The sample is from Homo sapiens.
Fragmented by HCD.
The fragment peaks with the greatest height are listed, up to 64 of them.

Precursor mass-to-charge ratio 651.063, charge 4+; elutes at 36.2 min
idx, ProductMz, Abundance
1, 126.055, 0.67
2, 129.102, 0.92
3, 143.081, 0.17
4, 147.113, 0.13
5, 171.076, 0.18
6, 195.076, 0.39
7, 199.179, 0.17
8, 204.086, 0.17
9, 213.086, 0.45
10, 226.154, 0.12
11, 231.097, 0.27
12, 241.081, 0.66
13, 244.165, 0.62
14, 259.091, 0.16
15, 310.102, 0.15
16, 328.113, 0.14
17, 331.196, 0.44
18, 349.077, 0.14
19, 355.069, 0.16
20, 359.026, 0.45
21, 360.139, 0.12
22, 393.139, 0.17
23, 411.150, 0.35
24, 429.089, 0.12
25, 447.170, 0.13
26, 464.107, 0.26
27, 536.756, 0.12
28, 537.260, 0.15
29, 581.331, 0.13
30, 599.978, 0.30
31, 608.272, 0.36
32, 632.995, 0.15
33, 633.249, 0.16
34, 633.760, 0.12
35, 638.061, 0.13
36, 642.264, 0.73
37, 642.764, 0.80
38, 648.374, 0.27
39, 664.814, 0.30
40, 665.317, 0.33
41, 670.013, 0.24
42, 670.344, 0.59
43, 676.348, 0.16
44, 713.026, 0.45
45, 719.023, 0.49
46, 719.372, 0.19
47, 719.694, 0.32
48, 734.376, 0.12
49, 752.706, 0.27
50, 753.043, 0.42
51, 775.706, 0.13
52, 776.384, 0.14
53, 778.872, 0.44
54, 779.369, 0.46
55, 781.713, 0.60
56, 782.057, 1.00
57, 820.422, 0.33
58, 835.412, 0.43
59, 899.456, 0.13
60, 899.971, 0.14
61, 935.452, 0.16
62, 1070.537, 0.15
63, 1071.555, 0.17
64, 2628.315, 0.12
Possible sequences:
#1 EESTEEVKIEVLHRPENC[Carbamidomethyl]SKTS 90%
Modified residues: carbamidomethylation on C18 | Monoisotopic mass: 2600.2388 Da | Intensity explained: 31% | Measured neutral mass: 2600.223 Da | Stretches of unproven order: E10-V11, H13-S22
Ions assigned: 231.097 -> a2; 241.081 -> b2-H2O; 259.091 -> b2; 328.113 -> b3-H2O; 447.170 -> b4; 599.978 -> y15^3; 608.272 -> y10^2; 632.995 -> y16^3; 664.814 -> y11^2; 665.317 -> y11^2 isotope; 719.023 -> y18^3; 752.706 -> y19^3; 753.043 -> y19^3 isotope; 778.872 -> y13^2; 779.369 -> y13^2 isotope; 781.713 -> y20^3; 835.412 -> y14^2; 899.456 -> y15^2